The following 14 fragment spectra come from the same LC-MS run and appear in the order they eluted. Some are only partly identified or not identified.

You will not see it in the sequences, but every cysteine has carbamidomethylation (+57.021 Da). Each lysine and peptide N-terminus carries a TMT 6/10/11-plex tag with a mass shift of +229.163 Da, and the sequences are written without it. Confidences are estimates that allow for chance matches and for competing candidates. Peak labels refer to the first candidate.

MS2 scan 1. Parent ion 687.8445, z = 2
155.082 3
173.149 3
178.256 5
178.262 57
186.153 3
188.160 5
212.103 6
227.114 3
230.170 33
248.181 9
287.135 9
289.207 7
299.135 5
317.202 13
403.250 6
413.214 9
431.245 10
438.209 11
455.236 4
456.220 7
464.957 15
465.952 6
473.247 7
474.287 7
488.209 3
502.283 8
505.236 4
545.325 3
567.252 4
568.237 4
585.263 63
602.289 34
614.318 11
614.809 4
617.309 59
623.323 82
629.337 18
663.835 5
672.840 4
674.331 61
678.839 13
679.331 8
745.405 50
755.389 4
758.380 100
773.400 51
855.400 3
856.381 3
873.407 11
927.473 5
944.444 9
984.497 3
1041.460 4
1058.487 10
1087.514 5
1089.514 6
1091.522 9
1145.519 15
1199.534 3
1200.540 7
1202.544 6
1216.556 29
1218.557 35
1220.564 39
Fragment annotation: 505.236 (y5), 602.289 (y6 +P), 758.380 (y8 +GV), 873.407 (y9 +D), 944.444 (y10 +A), 1058.487 (y11 +N), 317.202 (b1 +S), 431.245 (b2 +N), 502.283 (b3 +A), 617.309 (b4 +D), 674.331 (b5 +G), 773.400 (b6 +V), 927.473 (b8 +PG), 984.497 (b9 +G), 614.318 (b11^2 +SR), 287.135 (y2-NH3), 488.209 (y5-NH3), 585.263 (y6-NH3), 855.400 (y9-H2O), 856.381 (y9-NH3), 1041.460 (y11-NH3), 755.389 (b6-H2O), 289.207 (a1), 403.250 (a2), 474.287 (a3), 745.405 (a6), 678.839 (p-H2O^2), 679.331 (p-NH3^2), 155.082 (internal PG), 212.103 (internal PGG), 299.135 (internal PGGS), 455.236 (internal PGGSR), 230.170 (whole tag)
Rank 1: SNADGVPGGSRE (0.99)
Backbone bonds with an ion: 10 of 11 | Measured neutral mass: 1373.674 Da

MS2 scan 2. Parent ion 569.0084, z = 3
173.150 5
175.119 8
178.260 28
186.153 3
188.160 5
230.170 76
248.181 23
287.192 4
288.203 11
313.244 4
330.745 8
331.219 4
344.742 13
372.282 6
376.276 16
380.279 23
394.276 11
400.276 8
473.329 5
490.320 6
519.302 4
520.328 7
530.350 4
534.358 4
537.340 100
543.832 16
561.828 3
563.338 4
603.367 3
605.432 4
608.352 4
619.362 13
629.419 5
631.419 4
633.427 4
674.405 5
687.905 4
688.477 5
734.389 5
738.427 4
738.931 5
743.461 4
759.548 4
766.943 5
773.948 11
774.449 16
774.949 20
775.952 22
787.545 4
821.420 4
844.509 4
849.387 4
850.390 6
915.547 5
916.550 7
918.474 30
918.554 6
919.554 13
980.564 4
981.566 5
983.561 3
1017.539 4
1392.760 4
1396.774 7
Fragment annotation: 376.276 (y1 +K), 490.320 (y2 +N), 619.362 (y3 +E), 734.389 (y4 +D), 821.420 (y5 +S), 918.474 (y6 +P), 1017.539 (y7 +V), 687.905 (y8^2 +K), 331.219 (b1 +T), 688.477 (b2 +K), 344.742 (b2^2), 787.545 (b3 +V), 394.276 (b3^2), 543.832 (b6^2 +PSD), 608.352 (b7^2 +E), 759.548 (a3), 563.338 (p-NH3^3), 230.170 (whole tag)
Rank 1: TKVPSDENK (0.99)
Backbone bonds with an ion: 8 of 8 | From protein: tRNA endonuclease ANKZF1 (Ankzf1, A0A8C2LFF8) | Position in protein: 396-404 | Measured neutral mass: 1704.003 Da

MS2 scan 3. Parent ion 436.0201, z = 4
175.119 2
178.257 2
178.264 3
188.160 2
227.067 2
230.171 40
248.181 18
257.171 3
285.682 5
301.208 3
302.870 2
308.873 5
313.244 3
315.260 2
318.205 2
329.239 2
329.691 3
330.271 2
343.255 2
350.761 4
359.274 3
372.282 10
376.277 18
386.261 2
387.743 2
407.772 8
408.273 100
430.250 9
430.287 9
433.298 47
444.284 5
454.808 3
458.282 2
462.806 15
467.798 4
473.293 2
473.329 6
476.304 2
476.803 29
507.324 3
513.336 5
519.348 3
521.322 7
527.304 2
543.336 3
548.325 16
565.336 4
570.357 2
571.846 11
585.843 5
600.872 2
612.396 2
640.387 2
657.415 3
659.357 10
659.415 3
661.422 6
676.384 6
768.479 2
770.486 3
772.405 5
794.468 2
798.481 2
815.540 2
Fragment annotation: 376.277 (y1 +K), 513.336 (y2 +H), 257.171 (y2^2), 301.208 (b1 +A), 430.250 (b2 +E), 543.336 (b3 +L), 772.405 (b5 +ND), 565.336 (b6^2 +K), 230.171 (whole tag)
Rank 1: AELNDKVHK (0.90)
Backbone bonds with an ion: 7 of 8 | Measured neutral mass: 1740.051 Da

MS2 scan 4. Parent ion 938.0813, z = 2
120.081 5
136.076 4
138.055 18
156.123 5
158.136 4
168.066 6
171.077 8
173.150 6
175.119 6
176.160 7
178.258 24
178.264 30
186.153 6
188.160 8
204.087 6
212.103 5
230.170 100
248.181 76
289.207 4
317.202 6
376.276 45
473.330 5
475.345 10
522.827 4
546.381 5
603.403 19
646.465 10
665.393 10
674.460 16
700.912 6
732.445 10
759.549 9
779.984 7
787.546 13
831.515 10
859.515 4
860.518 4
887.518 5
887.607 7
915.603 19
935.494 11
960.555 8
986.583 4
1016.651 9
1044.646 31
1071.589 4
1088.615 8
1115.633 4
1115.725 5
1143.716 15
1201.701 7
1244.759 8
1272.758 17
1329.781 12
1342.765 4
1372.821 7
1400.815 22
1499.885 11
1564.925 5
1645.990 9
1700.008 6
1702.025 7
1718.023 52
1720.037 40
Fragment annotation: 376.276 (y1 +K), 475.345 (y2 +V), 546.381 (y3 +A), 603.403 (y4 +G), 732.445 (y5 +E), 831.515 (y6 +V), 960.555 (y7 +E), 1088.615 (y8 +Q), 1201.701 (y9 +L), 779.984 (y10^2 +K), 317.202 (b1 +S), 674.460 (b2 +K), 787.546 (b3 +L), 915.603 (b4 +Q), 1044.646 (b5 +E), 522.827 (b5^2), 1143.716 (b6 +V), 1272.758 (b7 +E), 1329.781 (b8 +G), 665.393 (b8^2), 1400.815 (b9 +A), 700.912 (b9^2), 1499.885 (b10 +V), 1071.589 (y8-NH3), 289.207 (a1), 646.465 (a2), 759.549 (a3), 887.607 (a4), 1016.651 (a5), 1115.725 (a6), 1244.759 (a7), 1372.821 (a9), 230.170 (whole tag)
Rank 1: SKLQEVEGAVK (0.99)
Backbone bonds with an ion: 10 of 10 | Measured neutral mass: 1874.148 Da

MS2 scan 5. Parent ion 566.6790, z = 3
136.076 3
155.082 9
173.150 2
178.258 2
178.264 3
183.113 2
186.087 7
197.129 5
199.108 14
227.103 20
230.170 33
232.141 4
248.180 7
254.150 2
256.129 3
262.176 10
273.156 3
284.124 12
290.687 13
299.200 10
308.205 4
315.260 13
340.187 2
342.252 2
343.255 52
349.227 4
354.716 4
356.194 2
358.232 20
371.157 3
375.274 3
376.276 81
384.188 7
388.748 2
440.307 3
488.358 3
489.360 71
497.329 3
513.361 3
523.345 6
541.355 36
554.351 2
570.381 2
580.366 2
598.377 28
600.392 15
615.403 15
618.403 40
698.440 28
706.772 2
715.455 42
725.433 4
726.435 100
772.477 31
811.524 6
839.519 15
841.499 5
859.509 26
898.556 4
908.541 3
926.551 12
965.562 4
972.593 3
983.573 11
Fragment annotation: 376.276 (y1 +K), 489.360 (y2 +I), 618.403 (y3 +E), 715.455 (y4 +P), 358.232 (y4^2), 772.477 (y5 +G), 859.509 (y6 +S), 972.593 (y7 +L), 343.255 (b1 +L), 440.307 (b2 +P), 541.355 (b3 +T), 598.377 (b4 +G), 726.435 (b5 +Q), 839.519 (b6 +L), 926.551 (b7 +S), 983.573 (b8 +G), 600.392 (y3-H2O), 349.227 (y4-H2O^2), 841.499 (y6-H2O), 523.345 (b3-H2O), 580.366 (b4-H2O), 908.541 (b7-H2O), 965.562 (b8-H2O), 315.260 (a1), 513.361 (a3), 570.381 (a4), 698.440 (a5), 811.524 (a6), 898.556 (a7), 155.082 (internal GP), 186.087 (internal GQ), 199.108 (internal PT), 227.103 (internal PE), 256.129 (internal PTG), 284.124 (internal GPE), 340.187 (internal PEI), 371.157 (internal SGPE), 384.188 (internal PTGQ), 230.170 (whole tag)
Rank 1: LPTGQLSGPEIK (0.99)
Backbone bonds with an ion: 11 of 11 | Measured neutral mass: 1697.015 Da

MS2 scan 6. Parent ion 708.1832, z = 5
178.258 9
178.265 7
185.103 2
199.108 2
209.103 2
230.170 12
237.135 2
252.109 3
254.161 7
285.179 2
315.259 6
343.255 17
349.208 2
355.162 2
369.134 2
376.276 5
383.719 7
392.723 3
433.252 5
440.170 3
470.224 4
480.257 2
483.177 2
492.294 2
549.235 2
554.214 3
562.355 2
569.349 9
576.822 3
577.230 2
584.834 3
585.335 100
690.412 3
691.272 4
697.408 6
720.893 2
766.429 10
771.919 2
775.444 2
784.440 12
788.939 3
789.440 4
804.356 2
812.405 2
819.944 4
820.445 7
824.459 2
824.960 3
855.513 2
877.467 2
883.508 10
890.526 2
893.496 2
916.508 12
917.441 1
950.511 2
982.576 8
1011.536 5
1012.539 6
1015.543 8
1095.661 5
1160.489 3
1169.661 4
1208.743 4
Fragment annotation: 376.276 (y1 +K), 562.355 (y2 +W), 690.412 (y3 +Q), 916.508 (y5 +PE), 1169.661 (y7 +PR), 585.335 (y7^2), 720.893 (y10^2 +GVD), 819.944 (y12^2 +PT), 343.255 (b1 +I), 569.349 (b3 +PE), 697.408 (b4 +Q), 784.440 (b5 +S), 883.508 (b6 +V), 982.576 (b7 +V), 1095.661 (b8 +L), 1208.743 (b9 +L), 788.939 (b12^2 +HAC), 824.459 (b13^2 +A), 576.822 (y7-NH3^2), 766.429 (b5-H2O), 315.259 (a1), 855.513 (a6), 199.108 (internal PT), 209.103 (internal HA), 252.109 (internal HN), 254.161 (internal PR), 355.162 (internal PEQ), 369.134 (internal HAC), 440.170 (internal HACA), 470.224 (internal PTGVD), 480.257 (internal PRPE), 483.177 (internal CAHN), 230.170 (whole tag), 789.440 (b12^2 M+1), 824.960 (b13^2 M+1)
Rank 1: IPEQSVVLLHACAHNPTGVDPRPEQWK (0.99)
Backbone bonds with an ion: 17 of 26 | Measured neutral mass: 3535.880 Da

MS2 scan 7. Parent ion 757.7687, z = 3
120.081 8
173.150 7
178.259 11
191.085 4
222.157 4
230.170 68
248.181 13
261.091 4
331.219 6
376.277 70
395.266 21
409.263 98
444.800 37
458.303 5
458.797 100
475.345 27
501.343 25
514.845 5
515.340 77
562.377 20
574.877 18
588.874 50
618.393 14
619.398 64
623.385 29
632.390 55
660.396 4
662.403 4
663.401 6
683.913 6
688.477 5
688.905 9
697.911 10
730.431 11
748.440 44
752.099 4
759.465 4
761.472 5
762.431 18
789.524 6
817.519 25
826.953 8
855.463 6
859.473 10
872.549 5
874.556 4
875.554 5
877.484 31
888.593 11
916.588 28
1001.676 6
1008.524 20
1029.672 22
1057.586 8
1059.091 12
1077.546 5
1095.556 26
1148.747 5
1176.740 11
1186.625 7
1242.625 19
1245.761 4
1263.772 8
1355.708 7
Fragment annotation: 376.277 (y1 +K), 475.345 (y2 +V), 562.377 (y3 +S), 619.398 (y4 +G), 748.440 (y5 +E), 877.484 (y6 +E), 1008.524 (y7 +M), 1095.556 (y8 +S), 1242.625 (y9 +F), 1355.708 (y10 +I), 331.219 (b1 +T), 688.477 (b2 +K), 817.519 (b3 +E), 409.263 (b3^2), 916.588 (b4 +V), 458.797 (b4^2), 1029.672 (b5 +I), 515.340 (b5^2), 1176.740 (b6 +F), 588.874 (b6^2), 1263.772 (b7 +S), 632.390 (b7^2), 697.911 (b8^2 +M), 762.431 (b9^2 +E), 826.953 (b10^2 +E), 855.463 (b11^2 +G), 730.431 (y5-H2O), 859.473 (y6-H2O), 1077.546 (y8-H2O), 1245.761 (b7-H2O), 623.385 (b7-H2O^2), 688.905 (b8-H2O^2), 789.524 (a3), 888.593 (a4), 1001.676 (a5), 1148.747 (a6), 752.099 (p-NH3^3), 261.091 (internal ME), 120.081 (imm. F), 230.170 (whole tag)
Rank 1: TKEVIFSMEEGSVK (0.99)
Backbone bonds with an ion: 13 of 13 | Measured neutral mass: 2270.284 Da

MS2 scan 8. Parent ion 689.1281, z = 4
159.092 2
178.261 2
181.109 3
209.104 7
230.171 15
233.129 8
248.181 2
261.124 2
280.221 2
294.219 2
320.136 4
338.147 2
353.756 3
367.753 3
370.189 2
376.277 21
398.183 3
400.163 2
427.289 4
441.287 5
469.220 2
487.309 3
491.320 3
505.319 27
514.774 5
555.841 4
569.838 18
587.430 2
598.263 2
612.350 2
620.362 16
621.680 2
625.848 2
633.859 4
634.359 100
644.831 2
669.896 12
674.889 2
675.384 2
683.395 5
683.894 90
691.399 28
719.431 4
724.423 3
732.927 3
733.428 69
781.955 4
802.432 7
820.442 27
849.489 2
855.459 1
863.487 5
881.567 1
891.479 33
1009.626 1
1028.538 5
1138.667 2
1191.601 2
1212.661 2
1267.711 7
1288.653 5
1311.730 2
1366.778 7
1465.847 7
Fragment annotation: 376.277 (y1 +K), 505.319 (y2 +E), 691.399 (y3 +W), 820.442 (y4 +E), 891.479 (y5 +A), 1028.538 (y6 +H), 514.774 (y6^2), 1191.601 (y7 +Y), 1288.653 (y8 +P), 644.831 (y8^2), 587.430 (b1 +K), 294.219 (b1^2), 367.753 (b2^2 +F), 881.567 (b3 +F), 441.287 (b3^2), 1009.626 (b4 +Q), 1138.667 (b5 +E), 569.838 (b5^2), 1267.711 (b6 +E), 634.359 (b6^2), 1366.778 (b7 +V), 683.894 (b7^2), 1465.847 (b8 +V), 733.428 (b8^2), 781.955 (b9^2 +P), 863.487 (b10^2 +Y), 621.680 (b11^3 +H), 487.309 (y2-H2O), 802.432 (y4-H2O), 625.848 (b6-NH3^2), 674.889 (b7-H2O^2), 675.384 (b7-NH3^2), 724.423 (b8-H2O^2), 181.109 (internal HA-CO), 209.104 (internal HA), 233.129 (internal PY-CO), 261.124 (internal PY), 320.136 (internal HAE-H2O), 338.147 (internal HAE), 398.183 (internal PYH), 469.220 (internal PYHA), 598.263 (internal PYHAE), 159.092 (imm. W), 230.171 (whole tag)
Rank 1: KFFQEEVVPYHAEWEK (0.99)
Backbone bonds with an ion: 15 of 15 | From protein: Long-chain specific acyl-CoA dehydrogenase, mitochondrial (Acadl, A0A061IJV6) | Position in protein: 66-81 | Measured neutral mass: 2752.483 Da

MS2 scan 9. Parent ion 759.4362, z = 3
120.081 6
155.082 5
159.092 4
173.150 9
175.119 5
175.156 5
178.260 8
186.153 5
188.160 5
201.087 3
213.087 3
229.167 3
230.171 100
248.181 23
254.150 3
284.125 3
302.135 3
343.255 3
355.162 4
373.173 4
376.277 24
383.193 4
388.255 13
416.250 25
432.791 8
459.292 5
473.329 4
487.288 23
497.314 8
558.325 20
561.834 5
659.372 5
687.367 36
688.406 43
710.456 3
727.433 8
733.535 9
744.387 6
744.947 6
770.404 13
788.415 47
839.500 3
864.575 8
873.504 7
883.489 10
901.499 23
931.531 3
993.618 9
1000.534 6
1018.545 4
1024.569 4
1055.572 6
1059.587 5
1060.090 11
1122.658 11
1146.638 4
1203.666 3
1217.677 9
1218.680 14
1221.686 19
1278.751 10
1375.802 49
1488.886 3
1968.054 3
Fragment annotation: 376.277 (y1 +K), 733.535 (y2 +K), 864.575 (y3 +M), 432.791 (y3^2), 993.618 (y4 +E), 497.314 (y4^2), 1122.658 (y5 +E), 561.834 (y5^2), 1278.751 (y7 +GV), 1375.802 (y8 +P), 688.406 (y8^2), 1488.886 (y9 +L), 744.947 (y9^2), 416.250 (b1 +W), 487.288 (b2 +A), 558.325 (b3 +A), 687.367 (b4 +E), 788.415 (b5 +T), 901.499 (b6 +L), 1055.572 (b8 +PG), 770.404 (b5-H2O), 883.489 (b6-H2O), 388.255 (a1), 459.292 (a2), 659.372 (a4), 873.504 (a6), 155.082 (internal PG), 201.087 (internal AE), 254.150 (internal PGV), 284.125 (internal AET-H2O), 302.135 (internal AET), 373.173 (internal AAET), 383.193 (internal PGVE), 159.092 (imm. W), 230.171 (whole tag)
Rank 1: WAAETLPGVEEMKK (0.99)
Backbone bonds with an ion: 13 of 13 | Measured neutral mass: 2275.287 Da

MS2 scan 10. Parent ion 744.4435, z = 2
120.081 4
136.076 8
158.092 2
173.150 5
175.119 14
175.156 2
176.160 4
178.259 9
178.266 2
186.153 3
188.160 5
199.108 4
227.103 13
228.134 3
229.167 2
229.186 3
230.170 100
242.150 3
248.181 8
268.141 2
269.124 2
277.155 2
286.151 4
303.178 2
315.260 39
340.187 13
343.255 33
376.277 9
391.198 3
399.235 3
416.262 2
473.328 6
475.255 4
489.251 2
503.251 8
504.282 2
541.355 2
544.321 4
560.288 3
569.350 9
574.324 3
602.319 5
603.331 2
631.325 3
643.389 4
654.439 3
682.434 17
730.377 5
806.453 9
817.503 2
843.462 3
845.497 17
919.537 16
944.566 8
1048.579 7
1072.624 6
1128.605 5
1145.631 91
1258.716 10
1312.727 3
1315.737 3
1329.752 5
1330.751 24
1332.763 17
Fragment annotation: 175.119 (y1 +R), 303.178 (y2 +Q), 416.262 (y3 +L), 544.321 (y4 +Q), 643.389 (y5 +V), 806.453 (y6 +Y), 919.537 (y7 +I), 1048.579 (y8 +E), 1145.631 (y9 +P), 343.255 (b1 +L), 569.350 (b3 +PE), 682.434 (b4 +I), 845.497 (b5 +Y), 944.566 (b6 +V), 1072.624 (b7 +Q), 158.092 (y1-NH3), 286.151 (y2-NH3), 399.235 (y3-NH3), 1128.605 (y9-NH3), 315.260 (a1), 541.355 (a3), 654.439 (a4), 817.503 (a5), 199.108 (internal PE-CO), 227.103 (internal PE), 228.134 (internal VQ), 242.150 (internal QL), 277.155 (internal IY), 340.187 (internal PEI), 391.198 (internal YVQ), 503.251 (internal PEIY), 504.282 (internal IYVQ), 602.319 (internal PEIYV), 730.377 (internal PEIYVQ), 136.076 (imm. Y), 230.170 (whole tag)
Rank 1: LPEIYVQLQR (0.99)
Backbone bonds with an ion: 9 of 9 | Measured neutral mass: 1486.872 Da

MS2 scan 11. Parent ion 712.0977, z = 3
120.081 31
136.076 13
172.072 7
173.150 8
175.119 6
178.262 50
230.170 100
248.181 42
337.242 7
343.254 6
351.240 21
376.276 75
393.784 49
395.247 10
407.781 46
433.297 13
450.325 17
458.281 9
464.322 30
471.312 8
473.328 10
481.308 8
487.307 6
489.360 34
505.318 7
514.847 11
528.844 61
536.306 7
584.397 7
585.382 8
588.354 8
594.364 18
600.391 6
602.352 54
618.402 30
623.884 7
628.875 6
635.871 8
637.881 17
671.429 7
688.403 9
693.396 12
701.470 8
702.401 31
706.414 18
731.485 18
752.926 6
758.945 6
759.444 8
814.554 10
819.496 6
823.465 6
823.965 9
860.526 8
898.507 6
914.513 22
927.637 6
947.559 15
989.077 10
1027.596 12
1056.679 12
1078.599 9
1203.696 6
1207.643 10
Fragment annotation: 376.276 (y1 +K), 489.360 (y2 +I), 618.402 (y3 +E), 731.485 (y4 +L), 860.526 (y5 +E), 947.559 (y6 +S), 1078.599 (y7 +M), 1207.643 (y8 +E), 701.470 (b2 +KN), 351.240 (b2^2), 814.554 (b3 +L), 407.781 (b3^2), 927.637 (b4 +I), 464.322 (b4^2), 1056.679 (b5 +E), 528.844 (b5^2), 594.364 (b6^2 +M), 637.881 (b7^2 +S), 702.401 (b8^2 +E), 758.945 (b9^2 +L), 823.465 (b10^2 +E), 600.391 (y3-H2O), 628.875 (b7-H2O^2), 693.396 (b8-H2O^2), 706.414 (p-NH3^3), 230.170 (whole tag), 759.444 (b9^2 M+1), 823.965 (b10^2 M+1)
Rank 1: KNLIEMSELEIK (0.99)
Backbone bonds with an ion: 10 of 11 | Measured neutral mass: 2133.271 Da

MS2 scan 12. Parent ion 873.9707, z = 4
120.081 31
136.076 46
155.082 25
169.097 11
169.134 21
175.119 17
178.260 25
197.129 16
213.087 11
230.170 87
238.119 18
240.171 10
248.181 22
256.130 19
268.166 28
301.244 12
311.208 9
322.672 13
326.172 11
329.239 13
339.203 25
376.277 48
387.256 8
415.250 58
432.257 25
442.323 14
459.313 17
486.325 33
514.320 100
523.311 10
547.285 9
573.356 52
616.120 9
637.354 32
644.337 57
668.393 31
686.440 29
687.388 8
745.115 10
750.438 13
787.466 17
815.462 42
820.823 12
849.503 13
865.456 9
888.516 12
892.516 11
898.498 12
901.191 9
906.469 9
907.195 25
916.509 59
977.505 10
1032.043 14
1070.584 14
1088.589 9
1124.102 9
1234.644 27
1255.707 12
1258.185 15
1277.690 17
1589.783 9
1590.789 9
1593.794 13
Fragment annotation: 376.277 (y1 +K), 523.311 (y2 +M[Oxidation]), 637.354 (y3 +N), 750.438 (y4 +I), 415.250 (b2 +GQ), 514.320 (b3 +V), 668.393 (b5 +PG), 815.462 (b6 +F), 916.509 (b7 +T), 1070.584 (b9 +PG), 459.313 (y2-CH4SO), 573.356 (y3-CH4SO), 686.440 (y4-CH4SO), 849.503 (y5-CH4SO), 898.498 (b7-H2O), 387.256 (a2), 486.325 (a3), 787.466 (a6), 888.516 (a7), 238.119 (internal TPG-H2O), 256.130 (internal TPG), 268.166 (internal PGL), 339.203 (internal PGLA), 120.081 (imm. F), 136.076 (imm. Y), 230.170 (whole tag)
Rank 1: GQVPGFTPGLAILQVGDRDDSNLYINM[Oxidation]K (0.90)
Backbone bonds with an ion: 10 of 27 | Measured neutral mass: 3491.854 Da

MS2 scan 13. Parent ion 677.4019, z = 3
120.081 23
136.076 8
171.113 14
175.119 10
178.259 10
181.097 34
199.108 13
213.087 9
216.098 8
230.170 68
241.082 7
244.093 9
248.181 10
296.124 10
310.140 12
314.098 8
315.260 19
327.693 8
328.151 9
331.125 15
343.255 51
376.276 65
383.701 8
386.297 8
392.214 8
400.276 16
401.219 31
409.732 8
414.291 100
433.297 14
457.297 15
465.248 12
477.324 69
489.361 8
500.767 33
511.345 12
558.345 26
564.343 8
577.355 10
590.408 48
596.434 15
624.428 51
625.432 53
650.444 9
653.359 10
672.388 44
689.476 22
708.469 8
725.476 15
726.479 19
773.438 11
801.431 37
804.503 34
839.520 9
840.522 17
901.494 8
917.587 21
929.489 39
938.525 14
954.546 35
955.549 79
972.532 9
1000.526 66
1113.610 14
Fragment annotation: 376.276 (y1 +K), 477.324 (y2 +T), 590.408 (y3 +L), 689.476 (y4 +V), 804.503 (y5 +D), 917.587 (y6 +I), 400.276 (b2 +GI), 457.297 (b3 +G), 558.345 (b4 +T), 672.388 (b5 +N), 801.431 (b6 +E), 929.489 (b7 +Q), 1000.526 (b8 +A), 1113.610 (b9 +I), 773.438 (a6), 901.494 (a7), 972.532 (a8), 230.170 (whole tag)
Rank 1: GIGTNEQAIIDVLTK (0.99)
Backbone bonds with an ion: 13 of 14 | From protein: Annexin (LOC100773073, A0A8C2M6L5) | Position in protein: 36-50 | Measured neutral mass: 2029.184 Da

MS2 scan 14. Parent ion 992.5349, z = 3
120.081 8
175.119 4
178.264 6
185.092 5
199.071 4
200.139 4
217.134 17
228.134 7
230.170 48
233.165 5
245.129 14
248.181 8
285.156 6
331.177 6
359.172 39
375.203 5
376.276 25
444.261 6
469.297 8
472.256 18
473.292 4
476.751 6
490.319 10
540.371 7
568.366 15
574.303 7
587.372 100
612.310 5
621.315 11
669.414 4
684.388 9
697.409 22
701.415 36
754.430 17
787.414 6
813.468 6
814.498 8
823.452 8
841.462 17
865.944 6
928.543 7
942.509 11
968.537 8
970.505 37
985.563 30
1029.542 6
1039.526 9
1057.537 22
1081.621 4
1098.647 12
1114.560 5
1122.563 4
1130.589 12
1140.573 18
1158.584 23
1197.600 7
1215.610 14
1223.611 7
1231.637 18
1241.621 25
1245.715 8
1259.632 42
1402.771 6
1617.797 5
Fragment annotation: 175.119 (y1 +R), 1402.771 (y12), 787.414 (b11^2), 120.081 (imm. F), 230.170 (whole tag)
Rank 1: SENLGQGDKADYFSTVATVVFLR (0.60)
Measured neutral mass: 2974.583 Da

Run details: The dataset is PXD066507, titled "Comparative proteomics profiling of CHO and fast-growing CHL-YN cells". The sample is from Cricetulus griseus. Conditions of this sample: tmt channels: CHO-K1-IgG cells, CHL-YN-IgG cells, lung tissue (triplicates); fraction: 12. The protease used was trypsin. Peptides were fragmented with HCD and the spectra were recorded on Orbitrap Fusion Lumos.